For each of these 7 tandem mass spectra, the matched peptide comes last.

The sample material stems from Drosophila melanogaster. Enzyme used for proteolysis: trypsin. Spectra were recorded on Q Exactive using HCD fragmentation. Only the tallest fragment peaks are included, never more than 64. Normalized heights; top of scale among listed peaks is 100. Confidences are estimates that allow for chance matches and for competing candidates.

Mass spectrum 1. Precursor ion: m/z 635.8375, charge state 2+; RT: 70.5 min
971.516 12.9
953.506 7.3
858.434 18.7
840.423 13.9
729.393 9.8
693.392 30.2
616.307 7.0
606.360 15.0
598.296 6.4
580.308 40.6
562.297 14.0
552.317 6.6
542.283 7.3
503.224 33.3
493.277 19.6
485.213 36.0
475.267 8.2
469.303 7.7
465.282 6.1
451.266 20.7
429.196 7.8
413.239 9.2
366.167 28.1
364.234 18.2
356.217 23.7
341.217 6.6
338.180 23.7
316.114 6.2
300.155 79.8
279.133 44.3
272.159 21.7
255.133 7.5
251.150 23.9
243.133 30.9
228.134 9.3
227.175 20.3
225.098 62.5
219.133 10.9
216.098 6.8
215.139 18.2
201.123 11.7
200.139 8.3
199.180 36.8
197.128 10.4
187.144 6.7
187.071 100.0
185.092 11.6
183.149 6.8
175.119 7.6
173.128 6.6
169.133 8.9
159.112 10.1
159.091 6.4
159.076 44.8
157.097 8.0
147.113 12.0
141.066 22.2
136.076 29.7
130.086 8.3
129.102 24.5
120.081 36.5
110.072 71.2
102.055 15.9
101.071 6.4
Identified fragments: Imm-E 102.055; Imm-H 110.072; Imm-Y 136.076; int. SP-CO 157.097; a2 159.076; int. SP 185.092; b2 187.071; int. IL-CO 199.180; int. EI-CO 215.139; int. HS 225.098; int. IL 227.175; int. EI 243.133; int. IH 251.150; a3 272.159; y2 279.133; b3 300.155; int. IHS 338.180; int. EIL 356.217; int. LIH 364.234; y3 366.167; b4 413.239; int. LIHS 451.266; int. ILEL 469.303; y4-H2O 485.213; int. ELIH 493.277; y4 503.224; b5 542.283; y5-H2O 598.296; y5 616.307; y6 729.393; y7-H2O 840.423; y7 858.434; y8-H2O 953.506; y8 971.516
First choice: GEILELIHSPY
Assignment confidence: 99%
Calculated mass: 1269.6605 Da
Intensity explained: 71%

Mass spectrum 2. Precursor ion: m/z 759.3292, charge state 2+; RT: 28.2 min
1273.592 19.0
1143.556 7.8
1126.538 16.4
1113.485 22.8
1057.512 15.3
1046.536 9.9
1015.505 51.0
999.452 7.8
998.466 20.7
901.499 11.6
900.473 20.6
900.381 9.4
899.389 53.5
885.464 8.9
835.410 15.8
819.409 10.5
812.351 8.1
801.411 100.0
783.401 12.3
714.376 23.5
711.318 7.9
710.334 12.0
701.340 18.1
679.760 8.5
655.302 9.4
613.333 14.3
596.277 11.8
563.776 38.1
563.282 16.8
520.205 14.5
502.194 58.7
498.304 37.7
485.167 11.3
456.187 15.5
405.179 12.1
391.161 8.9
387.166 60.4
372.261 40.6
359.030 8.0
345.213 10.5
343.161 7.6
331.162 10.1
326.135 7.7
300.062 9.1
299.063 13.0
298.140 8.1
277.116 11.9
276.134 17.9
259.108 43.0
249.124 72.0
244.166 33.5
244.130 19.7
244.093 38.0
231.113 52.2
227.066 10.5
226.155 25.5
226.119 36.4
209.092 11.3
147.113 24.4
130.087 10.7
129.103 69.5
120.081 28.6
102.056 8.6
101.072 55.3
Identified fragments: Imm-Q 101.072; a1 102.056; Imm-F 120.081; y1-H2O 129.103; y1-NH3 130.087; y1 147.113; int. PK 226.155; int. QD 244.093; a2 249.124; b2-H2O 259.108; int. FQ 276.134; b2 277.116; int. QDV 343.161; y3 372.261; b3-H2O 387.166; int. FQD 391.161; b3 405.179; y5-H3PO4 498.304; b4-H2O 502.194; b4 520.205; y5 596.277; y6-H3PO4 613.333; prec-H3PO4 2+ 710.334; y6 711.318; y7-H3PO4 714.376; y8-H3PO4 801.411; y7 812.351; y8 899.389; y9-H3PO4 900.473; y9 998.466; y10-H3PO4 1015.505; y10 1113.485; y11-H3PO4 1143.556; b12-H3PO4 1273.592
First choice: EFQDVSTDGS[+79.9663]PKK
Assignment confidence: 98%
Calculated mass: 1516.6447 Da
Intensity explained: 69%

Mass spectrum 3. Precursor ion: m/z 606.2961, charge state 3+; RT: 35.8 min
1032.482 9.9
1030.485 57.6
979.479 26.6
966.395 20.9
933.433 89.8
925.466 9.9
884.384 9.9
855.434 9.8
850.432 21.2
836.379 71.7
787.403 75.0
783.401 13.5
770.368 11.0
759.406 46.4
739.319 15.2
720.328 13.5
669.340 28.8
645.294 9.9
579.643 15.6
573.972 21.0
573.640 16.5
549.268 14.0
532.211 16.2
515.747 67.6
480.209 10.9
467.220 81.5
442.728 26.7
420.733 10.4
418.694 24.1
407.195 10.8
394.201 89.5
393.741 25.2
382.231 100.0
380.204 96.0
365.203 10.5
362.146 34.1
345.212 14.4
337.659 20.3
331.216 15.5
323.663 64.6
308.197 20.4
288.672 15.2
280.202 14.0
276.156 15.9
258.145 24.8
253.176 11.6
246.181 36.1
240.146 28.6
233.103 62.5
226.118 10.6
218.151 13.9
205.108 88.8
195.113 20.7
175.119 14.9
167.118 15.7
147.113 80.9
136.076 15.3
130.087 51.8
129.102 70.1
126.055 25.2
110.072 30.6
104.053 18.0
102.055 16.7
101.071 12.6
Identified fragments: Imm-E 102.055; Imm-M 104.053; y1-H2O 129.102; y1-NH3 130.087; y1 147.113; int. PP-CO 167.118; int. PP 195.113; b4-H3PO4 2+ 240.146; y2-H2O 258.145; y2 276.156; b5-H3PO4 2+ 288.672; int. PPL 308.197; b5 2+ 337.659; b6-H3PO4 2+ 345.212; b3-H3PO4 382.231; b7-H3PO4 2+ 393.741; b6 2+ 394.201; y3 407.195; y8 2+ 418.694; b7 2+ 442.728; y9 2+ 467.220; b3 480.209; y10 2+ 515.747; prec-H3PO4 3+ 573.640; prec-H3PO4 3+ iso1 573.972; y13 2+ 669.340; a6 759.406; b6-NH3 770.368; b6 787.403; y8 836.379; y9 933.433; y10 1030.485
First choice: RRS[+79.9663]PPLPPPSSSAMEK
Assignment confidence: 99%
Calculated mass: 1815.8703 Da
Intensity explained: 62%

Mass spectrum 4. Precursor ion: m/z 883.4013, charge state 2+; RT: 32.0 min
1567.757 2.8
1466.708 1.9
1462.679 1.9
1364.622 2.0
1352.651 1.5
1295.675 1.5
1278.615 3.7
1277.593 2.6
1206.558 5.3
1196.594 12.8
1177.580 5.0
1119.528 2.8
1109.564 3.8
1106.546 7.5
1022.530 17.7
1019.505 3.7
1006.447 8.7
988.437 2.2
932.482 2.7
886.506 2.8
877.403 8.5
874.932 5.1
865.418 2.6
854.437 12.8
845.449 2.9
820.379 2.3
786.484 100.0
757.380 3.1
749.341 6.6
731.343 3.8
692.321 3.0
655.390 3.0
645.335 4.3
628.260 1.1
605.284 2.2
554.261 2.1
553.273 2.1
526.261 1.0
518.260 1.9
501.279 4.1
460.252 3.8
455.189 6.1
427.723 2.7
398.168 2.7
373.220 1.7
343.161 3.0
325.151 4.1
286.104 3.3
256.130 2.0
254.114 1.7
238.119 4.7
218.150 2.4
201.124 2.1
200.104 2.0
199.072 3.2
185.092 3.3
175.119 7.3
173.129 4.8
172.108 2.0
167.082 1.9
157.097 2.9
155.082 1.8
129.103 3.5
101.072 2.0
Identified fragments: y1-H2O 129.103; b2-H2O 199.072; y2-NH3 201.124; y2 218.150; b3-H2O 286.104; y5 518.260; y6 605.284; b7-H2O 628.260; y7 692.321; y16 2+ 731.343; y8 749.341; y9 820.379; y10 877.403; y11-H2O 988.437; y11 1006.447; y12 1119.528; y13 1206.558; y14 1277.593; y15 1364.622
First choice: DTSPSASIEGAGSSGNEAK isolated at M+1
Assignment confidence: 99%
Calculated mass: 1763.7810 Da
Intensity explained: 20%

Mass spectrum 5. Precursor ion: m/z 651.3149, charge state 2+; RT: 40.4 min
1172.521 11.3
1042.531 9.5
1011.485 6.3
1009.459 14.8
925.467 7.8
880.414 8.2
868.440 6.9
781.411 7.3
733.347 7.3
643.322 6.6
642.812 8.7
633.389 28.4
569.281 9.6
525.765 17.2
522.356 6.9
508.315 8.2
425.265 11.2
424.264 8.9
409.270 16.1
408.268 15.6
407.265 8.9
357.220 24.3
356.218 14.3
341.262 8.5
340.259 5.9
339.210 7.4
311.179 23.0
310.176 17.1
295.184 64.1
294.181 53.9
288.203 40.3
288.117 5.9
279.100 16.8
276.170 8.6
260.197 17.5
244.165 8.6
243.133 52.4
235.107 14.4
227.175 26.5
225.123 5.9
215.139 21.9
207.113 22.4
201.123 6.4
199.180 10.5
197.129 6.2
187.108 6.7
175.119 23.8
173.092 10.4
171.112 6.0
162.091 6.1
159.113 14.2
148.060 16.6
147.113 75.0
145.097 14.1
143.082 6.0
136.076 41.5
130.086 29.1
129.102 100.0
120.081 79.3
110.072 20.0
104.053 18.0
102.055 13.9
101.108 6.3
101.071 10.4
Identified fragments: a1 101.108; Imm-E 102.055; Imm-F 120.081; Imm-Y 136.076; y1 175.119; y2 288.203; y6 733.347; y7 880.414; y8 1009.459; y9 1172.521
First choice: KYEFNESDLR isolated at M+1
Assignment confidence: 95%
Calculated mass: 1299.6095 Da
Intensity explained: 20%

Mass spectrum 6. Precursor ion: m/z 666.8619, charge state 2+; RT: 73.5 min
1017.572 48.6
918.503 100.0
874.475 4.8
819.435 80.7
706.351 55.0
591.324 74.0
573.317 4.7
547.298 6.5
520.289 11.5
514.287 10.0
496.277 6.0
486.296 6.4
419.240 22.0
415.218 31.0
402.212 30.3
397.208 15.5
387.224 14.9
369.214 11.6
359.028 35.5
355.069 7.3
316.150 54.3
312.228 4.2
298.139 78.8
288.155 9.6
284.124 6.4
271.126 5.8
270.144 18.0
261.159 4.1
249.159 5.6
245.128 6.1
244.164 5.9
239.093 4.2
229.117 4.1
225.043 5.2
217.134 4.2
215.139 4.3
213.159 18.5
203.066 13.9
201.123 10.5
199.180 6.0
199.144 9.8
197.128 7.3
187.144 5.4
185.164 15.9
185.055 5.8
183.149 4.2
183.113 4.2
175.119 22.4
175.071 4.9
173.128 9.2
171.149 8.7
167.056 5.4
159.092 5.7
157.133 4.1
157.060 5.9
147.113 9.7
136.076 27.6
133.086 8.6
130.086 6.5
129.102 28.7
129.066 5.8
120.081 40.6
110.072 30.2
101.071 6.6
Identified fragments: Imm-F 120.081; int. VV-CO 171.149; int. SI-CO 173.128; a2 175.071; y1 175.119; int. SI-H2O 183.113; b2-H2O 185.055; int. IV-CO 185.164; int. VV 199.144; int. SI 201.123; b2 203.066; int. IV 213.159; int. PF-CO 217.134; int. ID 229.117; int. PF 245.128; int. ATP 270.144; a3 288.155; b3-H2O 298.139; int. IVV 312.228; b3 316.150; a4 387.224; b4-H2O 397.208; y3-NH3 402.212; b4 415.218; y3 419.240; b5-H2O 496.277; b5 514.287; y4 520.289; y5-H2O 573.317; y5 591.324; y6 706.351; y7 819.435; y8 918.503; y9 1017.572
First choice: N[+0.9840]SIVVIDATPFR
Assignment confidence: 99%
Calculated mass: 1331.7085 Da
Intensity explained: 75%

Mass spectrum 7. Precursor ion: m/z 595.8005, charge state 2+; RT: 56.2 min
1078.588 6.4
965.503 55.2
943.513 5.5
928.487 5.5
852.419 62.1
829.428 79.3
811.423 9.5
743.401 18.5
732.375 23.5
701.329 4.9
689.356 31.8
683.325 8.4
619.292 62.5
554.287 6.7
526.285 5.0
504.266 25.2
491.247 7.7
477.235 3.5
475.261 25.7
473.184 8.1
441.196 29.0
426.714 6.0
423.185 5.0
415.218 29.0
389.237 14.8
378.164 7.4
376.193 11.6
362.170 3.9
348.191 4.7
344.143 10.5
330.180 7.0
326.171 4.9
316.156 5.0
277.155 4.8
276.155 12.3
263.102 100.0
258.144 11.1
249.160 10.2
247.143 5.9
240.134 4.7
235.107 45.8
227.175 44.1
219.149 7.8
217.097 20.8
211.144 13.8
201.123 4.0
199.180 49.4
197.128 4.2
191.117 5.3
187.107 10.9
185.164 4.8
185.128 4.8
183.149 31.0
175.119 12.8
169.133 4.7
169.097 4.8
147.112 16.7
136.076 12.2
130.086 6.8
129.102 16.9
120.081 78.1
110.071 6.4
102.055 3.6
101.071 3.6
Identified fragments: Imm-E 102.055; Imm-F 120.081; y1-H2O 129.102; y1-NH3 130.086; y1 147.112; int. VP-CO 169.133; int. PI-CO 183.149; int. VP 197.128; int. PI 211.144; a2 235.107; y2-H2O 258.144; b2 263.102; y2 276.155; int. PIN[+0.9840] 326.171; int. IN[+0.9840]D 344.143; b3 362.170; y3 389.237; y7 2+ 415.218; int. PIN[+0.9840]D 441.196; int. N[+0.9840]DIE 473.184; y4 504.266; y5 619.292; int. PIN[+0.9840]DIE 683.325; y6 732.375; y7-H2O 811.423; y7 829.428
First choice: FDVPIN[+0.9840]DIEK
Assignment confidence: 99%
Calculated mass: 1189.5867 Da
Intensity explained: 57%